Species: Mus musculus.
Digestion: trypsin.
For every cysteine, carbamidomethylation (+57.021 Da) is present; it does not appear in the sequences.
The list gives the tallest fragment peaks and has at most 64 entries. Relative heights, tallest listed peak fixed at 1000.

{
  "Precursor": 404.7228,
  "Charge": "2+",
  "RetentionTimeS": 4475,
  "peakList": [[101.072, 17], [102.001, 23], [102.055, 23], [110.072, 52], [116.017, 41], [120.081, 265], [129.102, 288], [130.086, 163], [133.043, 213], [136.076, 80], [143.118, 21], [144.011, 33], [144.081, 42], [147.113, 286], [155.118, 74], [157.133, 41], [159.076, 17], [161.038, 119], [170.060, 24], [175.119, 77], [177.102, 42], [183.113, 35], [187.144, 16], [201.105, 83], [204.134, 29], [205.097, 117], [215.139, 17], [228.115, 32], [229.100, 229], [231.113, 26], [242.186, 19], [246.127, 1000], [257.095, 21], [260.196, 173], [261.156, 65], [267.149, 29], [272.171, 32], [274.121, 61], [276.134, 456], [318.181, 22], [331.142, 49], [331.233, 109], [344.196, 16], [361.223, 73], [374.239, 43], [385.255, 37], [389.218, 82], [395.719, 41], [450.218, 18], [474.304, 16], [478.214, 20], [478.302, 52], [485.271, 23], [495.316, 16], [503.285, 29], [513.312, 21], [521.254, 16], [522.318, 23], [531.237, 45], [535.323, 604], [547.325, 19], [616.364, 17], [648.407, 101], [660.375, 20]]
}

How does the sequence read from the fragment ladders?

Precursor neutral mass is 807.431 Da (m/z 404.7228, charge state 2+).

Reading from the C-terminal end, the y series starts at water plus a proton (19.018):
y1 147.113: +128.095 = K
y2 260.196: +113.083 = L/I
y3 331.233: +71.037 = A
y4 478.302: +147.069 = F
y5 535.323: +57.021 = G
y6 648.407: +113.084 = L/I
Interval from the last y ion to the full peptide (MH+): 160.03 = C(+57.02)

b series, N-terminal end first, starting from the mass of a proton (1.007):
b2 274.121: +273.114 = a gap that may be C(+57.02) + L/I, or S + W (this step gives no order)
b3 331.142: +57.021 = G
b4 478.214: +147.072 = F
From the last b ion to the whole peptide (MH+, less water): 312.21 = a gap consistent with R + R

So the match is CIGFAIK, and its mass works out to 807.431 Da. Note that the steps do not separate L from I.

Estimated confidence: 0.99
Fragment ions:
120.081 → imm(F)
129.102 → y1-H2O
130.086 → y1-NH3
133.043 → a1
147.113 → y1
177.102 → internal GF-CO
205.097 → internal GF
242.186 → y2-H2O
246.127 → a2
260.196 → y2
274.121 → b2
276.134 → internal GFA
318.181 → internal IGF
331.142 → b3
331.233 → y3
389.218 → internal IGFA
395.719 → parent-H2O++
450.218 → a4
478.214 → b4
478.302 → y4
531.237 → b5-H2O
535.323 → y5
648.407 → y6
Likely co-fragmented peptide: GVKPITLELGGK (3+), giving y2 204.134, y3 261.156, y4 374.239, y5 503.285, y6 616.364